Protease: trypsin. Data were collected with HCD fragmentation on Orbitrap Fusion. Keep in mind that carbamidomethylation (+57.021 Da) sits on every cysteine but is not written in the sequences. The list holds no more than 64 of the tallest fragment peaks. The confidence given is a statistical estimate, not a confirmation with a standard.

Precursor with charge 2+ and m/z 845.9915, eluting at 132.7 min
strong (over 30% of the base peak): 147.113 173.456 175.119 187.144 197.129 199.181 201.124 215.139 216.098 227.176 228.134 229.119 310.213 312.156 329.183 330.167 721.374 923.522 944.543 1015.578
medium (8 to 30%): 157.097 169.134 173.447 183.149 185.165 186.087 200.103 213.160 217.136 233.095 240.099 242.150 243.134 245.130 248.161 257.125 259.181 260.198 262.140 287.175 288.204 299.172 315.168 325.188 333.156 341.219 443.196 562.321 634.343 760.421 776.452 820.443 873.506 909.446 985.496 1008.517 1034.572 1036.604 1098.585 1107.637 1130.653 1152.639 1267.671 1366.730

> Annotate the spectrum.
y(1): 147.11
y(2): 248.16
y(5): 562.32
y(7): 776.45
y(8): 923.52
y(9): 1036.60
y(10): 1107.64
b(2): 215.14
b(2)-H2O: 197.13
b(3)-H2O: 310.21
a(2): 187.14
internal-ISN: 315.17
internal-NLT: 329.18

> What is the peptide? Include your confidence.
1. LTLQQAIFTISNLTK, near certain, 99%

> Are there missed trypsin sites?
No site was missed.

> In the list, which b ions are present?
b2.